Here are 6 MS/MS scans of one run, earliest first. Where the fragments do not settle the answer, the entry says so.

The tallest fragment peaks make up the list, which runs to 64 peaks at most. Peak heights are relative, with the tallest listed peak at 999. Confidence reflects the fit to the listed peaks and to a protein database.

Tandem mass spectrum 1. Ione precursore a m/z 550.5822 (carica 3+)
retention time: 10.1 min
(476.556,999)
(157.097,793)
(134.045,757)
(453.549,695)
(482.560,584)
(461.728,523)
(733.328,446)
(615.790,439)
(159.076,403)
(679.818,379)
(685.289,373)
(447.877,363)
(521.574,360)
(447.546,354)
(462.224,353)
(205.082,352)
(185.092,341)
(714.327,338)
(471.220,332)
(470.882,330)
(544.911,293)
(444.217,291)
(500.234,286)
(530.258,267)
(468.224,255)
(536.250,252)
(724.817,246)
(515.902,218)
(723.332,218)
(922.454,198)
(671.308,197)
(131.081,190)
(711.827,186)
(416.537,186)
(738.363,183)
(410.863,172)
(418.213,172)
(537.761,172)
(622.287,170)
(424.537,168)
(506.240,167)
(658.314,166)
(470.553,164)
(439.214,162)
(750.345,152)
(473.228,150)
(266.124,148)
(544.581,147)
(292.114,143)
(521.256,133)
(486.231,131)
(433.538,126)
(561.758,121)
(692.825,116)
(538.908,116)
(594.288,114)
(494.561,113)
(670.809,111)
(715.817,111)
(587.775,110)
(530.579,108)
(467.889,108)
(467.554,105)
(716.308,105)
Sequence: unknown

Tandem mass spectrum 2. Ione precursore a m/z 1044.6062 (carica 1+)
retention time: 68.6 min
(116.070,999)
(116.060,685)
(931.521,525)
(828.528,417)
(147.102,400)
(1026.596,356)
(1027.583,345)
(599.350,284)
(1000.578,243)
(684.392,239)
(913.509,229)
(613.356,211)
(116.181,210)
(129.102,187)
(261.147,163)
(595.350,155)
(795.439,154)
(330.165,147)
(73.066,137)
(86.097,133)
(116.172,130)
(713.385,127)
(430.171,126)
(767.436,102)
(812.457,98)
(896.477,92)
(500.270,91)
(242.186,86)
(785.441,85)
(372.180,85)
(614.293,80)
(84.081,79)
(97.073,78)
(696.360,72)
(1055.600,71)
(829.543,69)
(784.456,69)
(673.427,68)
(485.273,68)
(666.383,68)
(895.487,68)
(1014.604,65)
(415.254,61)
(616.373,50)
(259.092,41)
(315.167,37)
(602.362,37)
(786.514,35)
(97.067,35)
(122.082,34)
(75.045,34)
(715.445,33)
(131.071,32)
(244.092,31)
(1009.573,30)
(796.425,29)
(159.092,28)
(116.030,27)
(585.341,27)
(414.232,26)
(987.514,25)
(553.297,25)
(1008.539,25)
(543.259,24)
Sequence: SELIRNVTL (confidence 90%)
Annotation:
| m/z | ion |
|---|---|
| 86.097 | immonium L/I |
| 315.167 | int. NVT |
| 330.165 | b(3) |
| 599.350 | b(5) |
| 602.362 | y(5) |
| 696.360 | b(6)-NH3 |
| 715.445 | y(6) |
| 795.439 | b(7)-NH3 |
| 812.457 | b(7) |
| 828.528 | y(7) |
| 896.477 | b(8)-NH3 |
| 913.509 | b(8) |
| 1026.596 | parent-H2O |
| 1027.583 | parent-NH3 |

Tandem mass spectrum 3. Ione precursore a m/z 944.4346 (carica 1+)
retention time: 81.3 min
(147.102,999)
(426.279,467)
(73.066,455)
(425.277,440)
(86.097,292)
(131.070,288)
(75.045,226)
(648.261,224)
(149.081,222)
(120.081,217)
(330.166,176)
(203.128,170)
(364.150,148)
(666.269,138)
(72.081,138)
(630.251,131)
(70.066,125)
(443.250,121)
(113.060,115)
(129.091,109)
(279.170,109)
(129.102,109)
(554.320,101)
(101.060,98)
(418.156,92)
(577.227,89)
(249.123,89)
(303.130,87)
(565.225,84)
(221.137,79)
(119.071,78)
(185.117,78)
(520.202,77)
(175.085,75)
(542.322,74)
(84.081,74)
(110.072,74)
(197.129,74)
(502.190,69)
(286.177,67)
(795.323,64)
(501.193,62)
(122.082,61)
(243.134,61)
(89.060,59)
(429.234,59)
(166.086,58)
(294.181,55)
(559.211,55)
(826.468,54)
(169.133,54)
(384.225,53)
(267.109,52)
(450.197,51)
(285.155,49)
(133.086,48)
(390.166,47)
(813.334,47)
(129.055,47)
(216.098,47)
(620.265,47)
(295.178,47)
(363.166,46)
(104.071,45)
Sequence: TFDSSGAFL (confidence 90%)
Annotation:
| m/z | ion |
|---|---|
| 86.097 | immonium L/I |
| 120.081 | immonium F |
| 249.123 | b(2) |
| 279.170 | y(2) |
| 364.150 | b(3) |
| 520.202 | b(5)-H2O |
| 577.227 | b(6)-H2O |
| 648.261 | b(7)-H2O |
| 666.269 | b(7) |
| 795.323 | b(8)-H2O |
| 813.334 | b(8) |

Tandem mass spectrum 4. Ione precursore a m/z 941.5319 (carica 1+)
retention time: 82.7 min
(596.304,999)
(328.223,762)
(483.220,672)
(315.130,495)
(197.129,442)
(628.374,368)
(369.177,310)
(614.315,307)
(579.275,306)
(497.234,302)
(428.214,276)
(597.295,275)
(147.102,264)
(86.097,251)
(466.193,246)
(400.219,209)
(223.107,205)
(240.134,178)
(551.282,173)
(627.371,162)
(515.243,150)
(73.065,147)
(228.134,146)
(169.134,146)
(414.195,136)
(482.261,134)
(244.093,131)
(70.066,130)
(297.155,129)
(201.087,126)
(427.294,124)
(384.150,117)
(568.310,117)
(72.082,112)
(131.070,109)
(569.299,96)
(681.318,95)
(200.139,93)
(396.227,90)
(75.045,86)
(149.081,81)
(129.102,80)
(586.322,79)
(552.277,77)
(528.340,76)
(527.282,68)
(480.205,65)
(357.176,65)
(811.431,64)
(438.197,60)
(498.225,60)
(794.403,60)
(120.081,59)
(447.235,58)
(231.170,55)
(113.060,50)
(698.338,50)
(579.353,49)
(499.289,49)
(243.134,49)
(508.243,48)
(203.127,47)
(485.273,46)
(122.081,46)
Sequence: AENLSVPVI (confidence 95%)
Annotation:
| m/z | ion |
|---|---|
| 70.066 | immonium P |
| 72.082 | immonium V |
| 86.097 | immonium L/I |
| 169.134 | int. VP-CO |
| 197.129 | int. VP |
| 200.139 | int. NL-CO |
| 201.087 | b(2) |
| 228.134 | int. NL |
| 231.170 | y(2) |
| 244.093 | int. EN |
| 315.130 | b(3) |
| 328.223 | y(3) |
| 357.176 | int. ENL |
| 400.219 | a(4) |
| 427.294 | y(4) |
| 428.214 | b(4) |
| 497.234 | b(5)-H2O |
| 498.225 | b(5)-NH3 |
| 515.243 | b(5) |
| 586.322 | a(6) |
| 596.304 | b(6)-H2O |
| 614.315 | b(6) |

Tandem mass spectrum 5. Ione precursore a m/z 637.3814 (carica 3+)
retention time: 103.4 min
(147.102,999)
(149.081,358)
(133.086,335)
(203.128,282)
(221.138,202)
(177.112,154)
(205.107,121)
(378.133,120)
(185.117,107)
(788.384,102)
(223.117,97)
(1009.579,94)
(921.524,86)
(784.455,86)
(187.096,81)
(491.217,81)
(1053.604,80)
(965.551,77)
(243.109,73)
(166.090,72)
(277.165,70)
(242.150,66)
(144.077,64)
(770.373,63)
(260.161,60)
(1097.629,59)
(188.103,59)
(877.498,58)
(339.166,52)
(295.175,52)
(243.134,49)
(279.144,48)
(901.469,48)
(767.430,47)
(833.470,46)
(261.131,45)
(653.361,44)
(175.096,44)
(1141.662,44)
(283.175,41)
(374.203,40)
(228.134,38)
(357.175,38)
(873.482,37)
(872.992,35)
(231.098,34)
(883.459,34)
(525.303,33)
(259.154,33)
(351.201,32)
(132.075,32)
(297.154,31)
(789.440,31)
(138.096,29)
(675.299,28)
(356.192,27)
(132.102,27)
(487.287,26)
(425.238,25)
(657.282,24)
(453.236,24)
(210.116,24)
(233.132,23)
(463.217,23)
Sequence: none found
Part of the spectrum fits: TEM[Oxidation]LPSILNQL, charge 2, m/z 637.84; its peaks: y(1) 132.102, b(2) 231.098, y(2) 260.161, y(3) 374.203, b(3) 378.133, y(4) 487.287, b(4) 491.217, b(6) 675.299, y(7) 784.455, b(7) 788.384, b(8) 901.469

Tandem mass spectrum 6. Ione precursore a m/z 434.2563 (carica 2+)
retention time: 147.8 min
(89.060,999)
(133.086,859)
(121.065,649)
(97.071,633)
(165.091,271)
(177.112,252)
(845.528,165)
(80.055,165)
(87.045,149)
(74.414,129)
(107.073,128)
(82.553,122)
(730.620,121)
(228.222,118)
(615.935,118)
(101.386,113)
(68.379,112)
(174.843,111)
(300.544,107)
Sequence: no reliable match

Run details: The sample material stems from Homo sapiens. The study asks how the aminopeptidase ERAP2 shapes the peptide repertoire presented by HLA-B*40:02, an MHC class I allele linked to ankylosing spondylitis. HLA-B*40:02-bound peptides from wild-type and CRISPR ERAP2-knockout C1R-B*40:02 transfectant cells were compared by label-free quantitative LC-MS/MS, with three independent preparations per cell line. Experimental condition: strain: HMy2.C1R transfected with HLA-B*40:02; material: B lymphoblastoid cells; extract: HLA class I-bound peptides (W6/32 immunoaffinity, acid elution). No protease was added before measurement. The spectra come from Q Exactive, and fragmentation was by HCD.